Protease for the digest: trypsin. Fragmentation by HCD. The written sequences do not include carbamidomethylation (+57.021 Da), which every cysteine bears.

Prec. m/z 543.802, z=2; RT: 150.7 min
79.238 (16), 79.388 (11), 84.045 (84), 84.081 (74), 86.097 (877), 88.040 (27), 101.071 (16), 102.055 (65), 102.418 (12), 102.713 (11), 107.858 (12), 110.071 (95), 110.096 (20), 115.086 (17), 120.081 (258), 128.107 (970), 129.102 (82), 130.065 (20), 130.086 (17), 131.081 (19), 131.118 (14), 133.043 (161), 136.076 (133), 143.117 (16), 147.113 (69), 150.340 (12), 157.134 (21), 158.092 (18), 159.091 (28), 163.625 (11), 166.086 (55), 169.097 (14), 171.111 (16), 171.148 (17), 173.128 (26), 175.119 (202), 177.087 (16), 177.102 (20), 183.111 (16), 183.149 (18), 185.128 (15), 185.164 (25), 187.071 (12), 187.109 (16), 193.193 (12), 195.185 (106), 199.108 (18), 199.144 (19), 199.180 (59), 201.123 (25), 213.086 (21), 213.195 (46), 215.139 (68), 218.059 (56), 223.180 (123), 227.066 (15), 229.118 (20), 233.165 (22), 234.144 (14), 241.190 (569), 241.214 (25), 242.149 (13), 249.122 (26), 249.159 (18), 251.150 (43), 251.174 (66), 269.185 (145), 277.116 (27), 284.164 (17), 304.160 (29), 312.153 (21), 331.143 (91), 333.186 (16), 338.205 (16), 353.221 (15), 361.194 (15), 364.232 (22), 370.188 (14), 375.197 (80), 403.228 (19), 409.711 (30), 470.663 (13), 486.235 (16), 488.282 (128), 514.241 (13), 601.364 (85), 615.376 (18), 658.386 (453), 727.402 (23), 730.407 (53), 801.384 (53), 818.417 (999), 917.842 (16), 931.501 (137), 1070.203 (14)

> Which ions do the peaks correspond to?
175.119,y1
304.160,y2
375.197,y3
488.282,y4
601.364,y5
658.386,y6
818.417,y7
409.711,y7^2
931.501,y8
269.185,b2
486.235,b4
158.092,y1-NH3
801.384,y7-NH3
251.174,b2-H2O
128.107,a1
241.190,a2
143.117,internal GL-CO
157.134,internal LA-CO
171.111,internal GL
185.128,internal LA
218.059,internal CG
331.143,internal LCG
84.045,imm(E-H2O)
86.097,imm(L/I)
102.055,imm(E)
133.043,imm(C(cam))

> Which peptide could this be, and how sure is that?
[Acetyl]-LLCGLLAER
How sure: 99%